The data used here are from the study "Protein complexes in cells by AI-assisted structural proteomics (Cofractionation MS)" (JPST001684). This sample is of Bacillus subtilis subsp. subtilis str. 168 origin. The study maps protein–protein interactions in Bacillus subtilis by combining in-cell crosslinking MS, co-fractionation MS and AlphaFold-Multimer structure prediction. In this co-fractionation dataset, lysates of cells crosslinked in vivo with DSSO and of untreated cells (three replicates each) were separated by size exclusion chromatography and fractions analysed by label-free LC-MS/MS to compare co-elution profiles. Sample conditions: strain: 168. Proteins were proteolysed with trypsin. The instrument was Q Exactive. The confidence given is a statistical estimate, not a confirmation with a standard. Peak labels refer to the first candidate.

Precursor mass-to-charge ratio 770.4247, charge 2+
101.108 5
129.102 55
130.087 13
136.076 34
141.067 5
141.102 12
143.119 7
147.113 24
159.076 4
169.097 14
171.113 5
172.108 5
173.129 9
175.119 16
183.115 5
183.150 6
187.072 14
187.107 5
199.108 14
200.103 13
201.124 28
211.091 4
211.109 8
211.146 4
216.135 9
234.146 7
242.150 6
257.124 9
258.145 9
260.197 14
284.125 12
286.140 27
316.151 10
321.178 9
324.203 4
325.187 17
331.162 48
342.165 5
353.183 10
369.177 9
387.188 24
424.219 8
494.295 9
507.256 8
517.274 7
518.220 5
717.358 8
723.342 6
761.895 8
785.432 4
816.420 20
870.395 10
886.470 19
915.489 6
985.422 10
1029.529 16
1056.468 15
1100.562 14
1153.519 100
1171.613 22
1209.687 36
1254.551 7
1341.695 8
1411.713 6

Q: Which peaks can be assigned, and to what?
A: 147.113 -> y(1); 260.197 -> y(2); 494.295 -> y(4); 886.470 -> y(7); 1209.687 -> y(10); 216.135 -> b(2); 331.162 -> b(3); 129.102 -> y(1)-H2O; 130.087 -> y(1)-NH3; 199.108 -> b(2)-NH3; 1029.529 -> b(9)-NH3; 1100.562 -> b(10)-NH3; 101.108 -> a(1); 136.076 -> immonium Y

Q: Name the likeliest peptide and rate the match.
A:
1) KSDPLLTYQAYLK (prob. 0.99)

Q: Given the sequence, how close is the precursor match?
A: m/z (calc) = 770.4245; error = +0.3 ppm.